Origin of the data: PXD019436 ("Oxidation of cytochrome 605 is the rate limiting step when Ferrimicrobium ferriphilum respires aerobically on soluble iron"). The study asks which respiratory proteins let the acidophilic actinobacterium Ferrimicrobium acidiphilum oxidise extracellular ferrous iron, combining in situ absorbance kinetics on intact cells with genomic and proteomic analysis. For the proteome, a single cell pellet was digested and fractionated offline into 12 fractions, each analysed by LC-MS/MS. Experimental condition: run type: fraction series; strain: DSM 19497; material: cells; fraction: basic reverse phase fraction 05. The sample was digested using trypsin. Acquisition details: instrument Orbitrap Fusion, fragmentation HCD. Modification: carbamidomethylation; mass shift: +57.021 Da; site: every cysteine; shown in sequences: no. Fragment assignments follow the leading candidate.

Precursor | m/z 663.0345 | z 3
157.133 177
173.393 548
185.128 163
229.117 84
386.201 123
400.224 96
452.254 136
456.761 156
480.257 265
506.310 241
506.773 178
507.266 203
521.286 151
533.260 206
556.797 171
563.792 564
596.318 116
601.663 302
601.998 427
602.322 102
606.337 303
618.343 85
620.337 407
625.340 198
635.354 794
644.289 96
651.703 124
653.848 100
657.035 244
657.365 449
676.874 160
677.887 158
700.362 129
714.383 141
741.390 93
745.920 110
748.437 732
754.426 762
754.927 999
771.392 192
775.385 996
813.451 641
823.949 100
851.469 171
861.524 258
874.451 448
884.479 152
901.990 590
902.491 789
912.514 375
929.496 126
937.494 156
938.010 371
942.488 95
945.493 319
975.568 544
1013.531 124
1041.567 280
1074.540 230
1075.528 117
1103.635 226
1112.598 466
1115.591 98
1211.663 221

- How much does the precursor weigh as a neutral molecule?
  With 1.00728 as the proton mass, (m/z − 1.00728) × 3 = 1986.082 Da.

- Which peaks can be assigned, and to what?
  y4 (506.310); y5 +E (635.354); y6 +I (748.437); y7 +L (861.524); y8 +N (975.568); y9 +Q (1103.635); y13²⁺ (754.426); y15²⁺ +GH (851.469); y16²⁺ +T (901.990); y16³⁺ (601.663); y17³⁺ +A (625.340); b2 +LA (185.128); b5 +TGH (480.257); b8 +PGH (771.392); b8²⁺ (386.201); b9 +L (884.479); b10²⁺ +Q (506.773); b11²⁺ +N (563.792); b12²⁺ +L (620.337); b13²⁺ +I (676.874); b14²⁺ +E (741.390); y13-NH3²⁺ (745.920); a2 (157.133); precursor-H2O³⁺ (657.035); precursor-NH3³⁺ (657.365); y16³⁺ iso1 (601.998); y13²⁺ iso1 (754.927); y16²⁺ iso1 (902.491)

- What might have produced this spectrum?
  LATGHPGHLQNLIEFALR
Assignment confidence: almost certain, 99%
Probable co-eluting peptide: LSDRELVVEAVIEDEAAK, charge 3, m/z 662.68; its peaks: y5 (533.260); b6 (714.383); y7 (775.385); b7 (813.451); y8 (874.451); b8 (912.514); y9 (945.493); b9 (1041.567); y10 (1074.540); b10 (1112.598); b11 (1211.663)